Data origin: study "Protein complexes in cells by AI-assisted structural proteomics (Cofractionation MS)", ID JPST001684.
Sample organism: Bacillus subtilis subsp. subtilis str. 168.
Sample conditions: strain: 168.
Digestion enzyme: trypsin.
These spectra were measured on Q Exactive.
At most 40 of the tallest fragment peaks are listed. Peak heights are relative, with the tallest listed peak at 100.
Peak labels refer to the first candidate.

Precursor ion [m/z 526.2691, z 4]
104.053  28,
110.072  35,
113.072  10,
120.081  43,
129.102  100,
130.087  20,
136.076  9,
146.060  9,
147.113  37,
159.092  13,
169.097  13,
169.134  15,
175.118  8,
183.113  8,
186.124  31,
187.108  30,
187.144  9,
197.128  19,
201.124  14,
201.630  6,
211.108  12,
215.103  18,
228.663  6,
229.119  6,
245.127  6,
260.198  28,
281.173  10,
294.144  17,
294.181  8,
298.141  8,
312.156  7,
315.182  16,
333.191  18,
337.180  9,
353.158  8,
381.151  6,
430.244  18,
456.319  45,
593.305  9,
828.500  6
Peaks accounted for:
147.11	y1
260.20	y2
456.32	y4
228.66	y4^2+
828.50	y7
186.12	b2
333.19	b3
430.24	b4
129.10	y1-H2O
130.09	y1-NH3
169.10	b2-NH3
315.18	b3-H2O
169.13	internal PV-CO
187.11	internal VS
197.13	internal PV
245.13	internal FP
381.15	internal GGEH
104.05	Imm-M
110.07	Imm-H
120.08	Imm-F
159.09	Imm-W
Top hit: GKFPM(ox)GM(ox)GGEHLVSWPVIK
How sure: 90%
Lower-ranked matches: none in contention
Mods: oxidation on M5 and oxidation on M7
Formula: C96H148N24O25S2
Explained intensity: 74%
Backbone bonds with an ion: 7 of 18
Order not shown by the fragments: G1-K2, M5-L12, V13-W15, P16-V17